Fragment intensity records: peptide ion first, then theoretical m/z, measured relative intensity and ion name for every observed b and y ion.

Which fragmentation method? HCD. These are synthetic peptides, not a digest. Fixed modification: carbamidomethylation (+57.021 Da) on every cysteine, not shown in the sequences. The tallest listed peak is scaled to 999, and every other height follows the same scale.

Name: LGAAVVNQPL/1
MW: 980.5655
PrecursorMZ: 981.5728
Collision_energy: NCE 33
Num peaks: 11
132.102 80 y1
171.113 160 b2
229.155 879 y2
242.150 420 b3
313.187 839 b4
412.255 819 b5
511.324 250 b6
625.367 180 b7
753.425 150 b8
850.478 130 b9
868.489 999 y9

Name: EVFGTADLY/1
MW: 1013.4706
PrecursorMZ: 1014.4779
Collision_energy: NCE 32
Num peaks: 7
229.118 999 b2
295.165 232 y2
376.187 420 b3
433.208 290 b4
534.256 203 b5
605.293 304 b6
720.320 275 b7

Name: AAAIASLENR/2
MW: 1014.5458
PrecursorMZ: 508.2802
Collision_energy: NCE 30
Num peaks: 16
143.081 210 b2
175.119 20 y1
214.119 470 b3
289.162 80 y2
327.203 120 b4
345.182 20 y6^2
398.240 40 b5
401.725 30 y7^2
418.204 80 y3
472.762 30 y9^2
531.289 100 y4
618.321 450 y5
689.358 999 y6
802.442 250 y7
873.479 160 y8
944.516 20 y9

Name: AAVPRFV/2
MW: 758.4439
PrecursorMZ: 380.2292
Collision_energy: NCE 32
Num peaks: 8
118.086 40 y1
143.081 150 b2
242.150 20 b3
259.658 80 y4^2
421.256 40 y3
518.309 999 y4
617.377 180 y5
688.414 80 y6

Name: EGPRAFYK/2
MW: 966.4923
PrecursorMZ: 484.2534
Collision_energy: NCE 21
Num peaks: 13
147.113 290 y1
310.176 130 y2
329.669 10 b6^2
391.221 50 y6^2
411.201 20 b7^2
419.732 999 y7^2
440.225 20 b4
457.245 30 y3
511.262 20 b5
528.282 30 y4
658.331 190 b6
781.436 20 y6
821.394 390 b7

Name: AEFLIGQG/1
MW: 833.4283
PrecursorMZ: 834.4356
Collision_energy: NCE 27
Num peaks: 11
201.087 80 b2
204.098 70 y2
261.119 70 y3
348.155 789 b3
374.203 160 y4
461.239 999 b4
487.287 50 y5
574.324 270 b5
631.345 80 b6
634.356 50 y6
759.404 60 b7

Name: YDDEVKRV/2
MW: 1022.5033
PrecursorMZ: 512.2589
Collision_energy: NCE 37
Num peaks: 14
251.179 50 y4^2
274.187 250 y2
279.098 320 b2
315.700 50 y5^2
373.214 310 y6^2
394.124 260 b3
402.282 699 y3
430.727 360 y7^2
453.719 50 b7^2
501.351 679 y4
523.167 60 b4
630.393 619 y5
745.420 919 y6
860.447 999 y7

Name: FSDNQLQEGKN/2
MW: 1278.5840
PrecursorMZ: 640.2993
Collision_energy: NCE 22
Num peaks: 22
133.061 360 y1
235.108 470 b2
261.156 200 y2
318.177 929 y3
350.135 170 b3
447.220 999 y4
464.178 200 b4
465.736 40 y8^2
523.249 180 y9^2
566.765 280 y10^2
574.273 320 b10^2
575.278 749 y5
592.236 529 b5
688.362 579 y6
705.320 509 b6
833.379 430 b7
930.464 280 y8
962.421 380 b8
1019.443 170 b9
1045.491 589 y9
1132.523 240 y10
1147.538 170 b10

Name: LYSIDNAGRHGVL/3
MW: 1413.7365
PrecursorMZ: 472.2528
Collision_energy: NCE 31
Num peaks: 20
132.102 330 y1
231.170 40 y2
277.155 280 b2
319.690 10 y6^2
364.187 30 b3
412.230 170 y8^2
425.251 100 y4
469.744 360 y9^2
495.754 50 b9^2
526.286 180 y10^2
569.802 999 y11^2
581.352 40 y5
638.373 330 y6
642.328 170 b12^2
651.333 420 y12^2
709.410 180 y7
823.453 210 y8
938.480 500 y9
1051.564 30 y10
1138.596 20 y11

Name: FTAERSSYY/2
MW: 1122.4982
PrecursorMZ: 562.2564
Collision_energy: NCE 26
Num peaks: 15
182.081 330 y1
249.123 290 b2
345.145 100 y2
390.188 20 b7^2
438.198 20 y7^2
471.719 40 b8^2
488.722 40 y8^2
605.304 30 b5
675.310 60 y5
692.336 20 b6
779.368 210 b7
804.352 140 y6
875.389 999 y7
942.432 470 b8
976.437 330 y8

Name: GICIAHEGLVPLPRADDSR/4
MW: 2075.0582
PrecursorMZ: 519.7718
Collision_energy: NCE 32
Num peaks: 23
171.113 120 b2
175.119 40 y1
262.151 999 y2
331.143 50 b3
342.849 70 y9^3
377.178 80 y3
391.187 10 b7^2
408.702 110 y7^2
513.770 639 y9^2
515.265 40 b5
521.274 280 y14^3
544.953 150 y15^3
563.304 90 y10^2
582.648 90 y16^3
619.846 40 y11^2
635.992 739 y17^3
648.357 390 y12^2
712.878 410 y13^2
781.408 260 y14^2
816.926 240 y15^2
838.388 40 b8
951.472 90 b9
1026.533 10 y9